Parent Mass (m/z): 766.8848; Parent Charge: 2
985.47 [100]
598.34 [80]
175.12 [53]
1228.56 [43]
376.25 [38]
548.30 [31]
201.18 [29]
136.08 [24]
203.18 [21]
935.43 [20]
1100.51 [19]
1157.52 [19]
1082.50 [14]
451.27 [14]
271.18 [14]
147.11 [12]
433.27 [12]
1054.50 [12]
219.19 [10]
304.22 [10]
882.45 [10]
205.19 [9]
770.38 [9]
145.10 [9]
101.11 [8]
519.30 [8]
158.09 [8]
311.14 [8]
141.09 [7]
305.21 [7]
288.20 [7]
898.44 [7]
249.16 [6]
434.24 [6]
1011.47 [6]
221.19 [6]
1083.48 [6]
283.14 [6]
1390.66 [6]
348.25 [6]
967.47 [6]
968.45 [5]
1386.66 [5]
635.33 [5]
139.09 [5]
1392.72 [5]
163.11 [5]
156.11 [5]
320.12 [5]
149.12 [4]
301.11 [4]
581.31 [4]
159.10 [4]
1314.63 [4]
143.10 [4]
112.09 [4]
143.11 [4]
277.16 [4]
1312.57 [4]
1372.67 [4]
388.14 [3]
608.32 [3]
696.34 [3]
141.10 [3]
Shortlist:
1. (+304.21)-AGN(+0.98)SQGDFYIR [firm, 99%]
Error: -1.5 ppm; Share of listed intensity explained: 72%; Backbone bonds with an ion: 9 of 10; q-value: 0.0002; Taxon: Capra hircus; Precursor neutral mass: 1531.755 Da; Residues the ladder does not order: G6-D7
Assigned peaks:
112.09	imm. R-NH3
136.08	imm. Y
158.09	y1-NH3
175.12	y1
249.16	YI-CO internal
271.18	y2-NH3
277.16	YI internal
283.14	FY-CO internal
288.20	y2
301.11	QGD internal
311.14	FY internal
320.12	GDF internal
348.25	a1
376.25	b1
433.27	b2
434.24	y3-NH3
451.27	y3
548.30	b3
581.31	y4-NH3
598.34	y4
635.33	b4
696.34	y5-NH3
770.38	y6
898.44	y7
935.43	b7
967.47	y8-H2O
968.45	y8-NH3
985.47	y8
1082.50	b8
1083.48	y9-NH3
1100.51	y9
1157.52	y10
1228.56	b9-NH3

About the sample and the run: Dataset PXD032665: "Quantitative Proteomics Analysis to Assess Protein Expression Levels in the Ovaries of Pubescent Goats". The sample was taken from Capra hircus. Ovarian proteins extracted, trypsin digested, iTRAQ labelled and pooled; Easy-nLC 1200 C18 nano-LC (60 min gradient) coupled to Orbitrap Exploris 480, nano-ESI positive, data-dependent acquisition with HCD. Conditions of this sample: strain: Anhui white goat; material: ovary; itraq mix: prepubertal and pubertal ovaries. The sample was digested using trypsin.